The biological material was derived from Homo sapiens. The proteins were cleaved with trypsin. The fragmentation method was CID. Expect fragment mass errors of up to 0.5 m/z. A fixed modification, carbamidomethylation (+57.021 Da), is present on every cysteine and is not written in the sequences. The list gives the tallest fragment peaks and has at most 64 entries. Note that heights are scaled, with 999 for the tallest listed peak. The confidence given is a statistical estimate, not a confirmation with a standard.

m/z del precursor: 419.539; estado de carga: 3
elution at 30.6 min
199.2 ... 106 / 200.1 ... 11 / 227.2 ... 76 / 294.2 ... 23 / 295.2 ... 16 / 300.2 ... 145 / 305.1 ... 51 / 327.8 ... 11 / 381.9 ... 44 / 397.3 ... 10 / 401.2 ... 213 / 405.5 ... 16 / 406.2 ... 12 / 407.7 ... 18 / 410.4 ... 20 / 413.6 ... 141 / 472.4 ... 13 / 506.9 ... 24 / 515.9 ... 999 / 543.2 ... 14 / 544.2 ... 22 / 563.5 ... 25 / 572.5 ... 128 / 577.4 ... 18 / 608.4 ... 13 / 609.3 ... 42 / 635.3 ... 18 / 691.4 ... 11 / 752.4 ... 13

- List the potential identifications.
  LLSDDHGASWR
ID confidence: 99%

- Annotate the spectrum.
  * 515.9 = y9^2+
* 572.5 = y10^2+
* 381.9 = y10^3+
* 227.2 = b2
* 544.2 = b5
* 506.9 = y9-18^2+
* 199.2 = a2
* 401.2 = a4
* 413.6 = precursor-18^3+

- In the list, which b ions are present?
  b2 and b5.